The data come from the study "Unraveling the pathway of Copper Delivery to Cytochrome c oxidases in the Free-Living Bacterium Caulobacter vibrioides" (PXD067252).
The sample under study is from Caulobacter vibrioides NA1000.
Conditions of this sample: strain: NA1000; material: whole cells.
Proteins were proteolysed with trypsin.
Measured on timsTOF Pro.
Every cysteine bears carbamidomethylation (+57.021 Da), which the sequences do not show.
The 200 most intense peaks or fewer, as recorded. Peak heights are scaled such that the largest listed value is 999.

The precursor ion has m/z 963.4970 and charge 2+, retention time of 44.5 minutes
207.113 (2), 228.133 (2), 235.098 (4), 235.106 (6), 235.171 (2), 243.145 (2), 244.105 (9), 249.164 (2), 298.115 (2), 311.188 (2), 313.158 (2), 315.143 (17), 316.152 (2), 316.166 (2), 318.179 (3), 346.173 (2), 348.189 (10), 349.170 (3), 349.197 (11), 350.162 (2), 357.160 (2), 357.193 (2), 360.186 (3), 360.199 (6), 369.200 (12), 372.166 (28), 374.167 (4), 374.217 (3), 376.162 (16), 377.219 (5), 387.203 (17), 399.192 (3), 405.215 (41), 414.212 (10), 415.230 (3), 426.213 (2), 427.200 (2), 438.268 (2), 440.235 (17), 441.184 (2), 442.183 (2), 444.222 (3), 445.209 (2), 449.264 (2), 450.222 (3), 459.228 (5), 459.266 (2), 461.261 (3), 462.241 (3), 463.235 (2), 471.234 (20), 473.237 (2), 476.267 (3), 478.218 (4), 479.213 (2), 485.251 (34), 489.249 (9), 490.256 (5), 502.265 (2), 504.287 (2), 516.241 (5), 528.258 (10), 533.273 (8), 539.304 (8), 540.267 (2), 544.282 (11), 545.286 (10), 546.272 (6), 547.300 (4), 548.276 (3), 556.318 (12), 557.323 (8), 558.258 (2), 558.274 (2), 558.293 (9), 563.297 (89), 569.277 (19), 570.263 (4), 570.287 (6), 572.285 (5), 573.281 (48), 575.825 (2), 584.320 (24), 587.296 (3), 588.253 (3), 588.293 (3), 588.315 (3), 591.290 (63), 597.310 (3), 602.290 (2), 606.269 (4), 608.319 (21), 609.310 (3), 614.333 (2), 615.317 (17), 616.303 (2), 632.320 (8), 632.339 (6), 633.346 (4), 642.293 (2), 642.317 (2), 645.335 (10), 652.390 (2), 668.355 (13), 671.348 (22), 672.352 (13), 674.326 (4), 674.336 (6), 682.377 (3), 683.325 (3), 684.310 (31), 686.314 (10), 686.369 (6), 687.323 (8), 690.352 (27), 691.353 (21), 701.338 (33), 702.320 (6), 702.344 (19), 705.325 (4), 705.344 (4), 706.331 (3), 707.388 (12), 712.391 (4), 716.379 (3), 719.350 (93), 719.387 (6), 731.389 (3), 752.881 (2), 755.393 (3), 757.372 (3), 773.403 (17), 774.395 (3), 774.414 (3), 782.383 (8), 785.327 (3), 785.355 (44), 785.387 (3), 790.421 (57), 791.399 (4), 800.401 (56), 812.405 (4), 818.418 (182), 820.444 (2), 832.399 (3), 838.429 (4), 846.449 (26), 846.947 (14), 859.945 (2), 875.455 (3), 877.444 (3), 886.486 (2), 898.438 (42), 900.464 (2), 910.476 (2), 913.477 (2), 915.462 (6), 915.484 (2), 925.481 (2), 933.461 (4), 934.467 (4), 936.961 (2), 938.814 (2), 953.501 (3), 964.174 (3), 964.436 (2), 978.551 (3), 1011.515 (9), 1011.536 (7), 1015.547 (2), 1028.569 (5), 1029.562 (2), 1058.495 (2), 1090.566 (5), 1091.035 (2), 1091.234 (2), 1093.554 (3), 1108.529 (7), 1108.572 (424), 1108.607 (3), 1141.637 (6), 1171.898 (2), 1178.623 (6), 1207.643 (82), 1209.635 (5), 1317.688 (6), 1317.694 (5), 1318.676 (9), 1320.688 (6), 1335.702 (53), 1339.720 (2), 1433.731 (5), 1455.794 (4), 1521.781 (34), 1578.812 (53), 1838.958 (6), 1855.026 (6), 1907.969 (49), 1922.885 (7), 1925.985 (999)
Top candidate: SFLGWQVPILTDEAHGR
Confidence: almost certain, 99%
Mods: none
Theoretical neutral mass: 1924.9795 Da
Share of listed intensity explained: 79%
Cleavages seen: 14 of 16
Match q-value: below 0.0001
Protein: Aspartokinase (CCNA_00886, A0A0H3C6R1)
Organism: Caulobacter vibrioides
Peak labels:
m/z 1925.985: parent
m/z 1108.572: y10
m/z 818.418: b7
m/z 719.350: b6
m/z 563.297: a5
m/z 1207.643: y11
m/z 591.290: b5
m/z 790.421: a7
m/z 800.401: b7-H2O
m/z 1335.702: y12
m/z 1578.812: y14
m/z 573.281: b5-H2O
m/z 785.355: y7
m/z 898.438: y8
m/z 405.215: b4
m/z 485.251: internal LGWQ
m/z 1521.781: y13
m/z 701.338: b6-H2O
m/z 684.310: y6
m/z 372.166: internal GWQ
m/z 846.449: y15 2+
m/z 691.353: a6
m/z 471.234: internal GWQV
m/z 702.344: b6-H2O iso1
m/z 569.277: y5
m/z 315.143: internal WQ
m/z 387.203: b4-H2O
m/z 440.235: y4
m/z 846.947: y15 2+ iso1
m/z 668.355: y12 2+
m/z 369.200: y3
m/z 414.212: internal WQV
m/z 348.189: b3
m/z 1011.515: y9
m/z 1318.676: y12-NH3
m/z 1011.536: b9-NH3
m/z 546.272: y10-NH3 2+
m/z 235.106: b2
m/z 1838.958: y16
m/z 915.462: b8
m/z 1317.688: y12-H2O
m/z 702.320: b6-NH3
m/z 1141.637: b10
m/z 1028.569: b9
m/z 377.219: a4
m/z 1090.566: y10-H2O
m/z 318.179: internal FLG
m/z 357.193: internal LGW
m/z 1339.720: b12-H2O
m/z 228.133: internal QV
m/z 207.113: a2
m/z 438.268: internal QVPI
m/z 752.881: y13-NH3 2+